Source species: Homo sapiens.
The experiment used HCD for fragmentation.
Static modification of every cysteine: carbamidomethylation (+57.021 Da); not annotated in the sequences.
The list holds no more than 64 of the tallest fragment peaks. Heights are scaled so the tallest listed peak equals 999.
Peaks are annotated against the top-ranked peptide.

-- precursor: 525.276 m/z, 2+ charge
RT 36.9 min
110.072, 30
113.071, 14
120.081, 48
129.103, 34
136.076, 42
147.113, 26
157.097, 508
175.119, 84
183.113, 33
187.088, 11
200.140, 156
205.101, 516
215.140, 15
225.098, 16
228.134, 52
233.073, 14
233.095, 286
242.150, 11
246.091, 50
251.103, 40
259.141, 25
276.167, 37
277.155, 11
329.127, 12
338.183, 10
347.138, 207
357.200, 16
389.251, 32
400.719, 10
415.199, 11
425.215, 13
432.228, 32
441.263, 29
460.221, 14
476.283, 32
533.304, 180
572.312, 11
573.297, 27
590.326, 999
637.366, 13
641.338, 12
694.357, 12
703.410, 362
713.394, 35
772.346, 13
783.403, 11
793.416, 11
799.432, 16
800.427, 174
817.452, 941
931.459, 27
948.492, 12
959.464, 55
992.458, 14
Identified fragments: 175.119: y(1) | 200.140: NL-28 internal | 205.101: a(2) | 215.140: LT internal | 228.134: NL internal | 233.095: b(2) | 246.091: MN internal | 259.141: y(2)-17 | 276.167: y(2) | 329.127: b(3)-18 | 347.138: b(3) | 389.251: y(3) | 400.719: y(8)-17^2 | 432.228: a(4) | 460.221: b(4) | 476.283: y(4) | 533.304: y(5) | 572.312: y(6)-18 | 573.297: y(6)-17 | 590.326: y(6) | 703.410: y(7) | 800.427: y(8)-17 | 817.452: y(8) | 931.459: y(9)-17 | 948.492: y(9)
Rank 1: TMNLGGSLTR (confident)
Elemental formula: C42H76N14O15S
Share of listed intensity explained: 79%
Cleavages seen: 9 of 9
Organism: Homo sapiens
Neutral mass: 1048.537 Da
Residues whose order the peaks leave open: none